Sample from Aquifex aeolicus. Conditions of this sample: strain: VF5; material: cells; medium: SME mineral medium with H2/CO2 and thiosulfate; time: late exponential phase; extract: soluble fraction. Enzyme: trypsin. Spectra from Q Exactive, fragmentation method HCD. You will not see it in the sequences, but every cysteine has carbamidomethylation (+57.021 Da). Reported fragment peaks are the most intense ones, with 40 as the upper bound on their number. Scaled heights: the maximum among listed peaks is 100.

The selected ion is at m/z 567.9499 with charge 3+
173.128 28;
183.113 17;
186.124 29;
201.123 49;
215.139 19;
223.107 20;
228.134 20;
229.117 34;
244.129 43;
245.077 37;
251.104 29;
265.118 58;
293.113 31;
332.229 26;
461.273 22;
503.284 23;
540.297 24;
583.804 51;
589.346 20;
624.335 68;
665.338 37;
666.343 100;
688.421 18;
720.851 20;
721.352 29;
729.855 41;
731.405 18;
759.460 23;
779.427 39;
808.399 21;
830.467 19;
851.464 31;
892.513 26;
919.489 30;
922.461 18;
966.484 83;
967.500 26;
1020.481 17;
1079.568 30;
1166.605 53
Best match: SGVEYSLDNLYEGKK
ID confidence: 99%
Not ruled out: -
Mods: none
Mass error: +1.3 ppm
Share of listed intensity explained: 66%
Bond coverage: 9 of 14
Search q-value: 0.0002
Neutral mass: 1700.828 Da
Order not shown by the fragments: S1-V3, N9-L10, G13-K15
Peak annotations: 173.128 = internal SL-CO, 183.113 = internal SL-H2O, 186.124 = internal GK, 201.123 = internal SL, 223.107 = internal YS-CO, 228.134 = internal NL, 229.117 = internal VE, 244.129 = b3, 251.104 = internal YS, 265.118 = internal EY-CO, 293.113 = internal EY, 332.229 = y3, 461.273 = y4, 540.297 = y9 2+, 583.804 = y10 2+, 624.335 = y5, 665.338 = y11 2+, 720.851 = y12-H2O 2+, 721.352 = y12-NH3 2+, 729.855 = y12 2+, 851.464 = y7, 966.484 = y8, 1079.568 = y9, 1166.605 = y10
Further peaks fit a co-eluting peptide: EDLLYENLK (2+, m/z 568.80): 245.077 = b2, 503.284 = y4, 666.343 = y5, 779.427 = y6, 892.513 = y7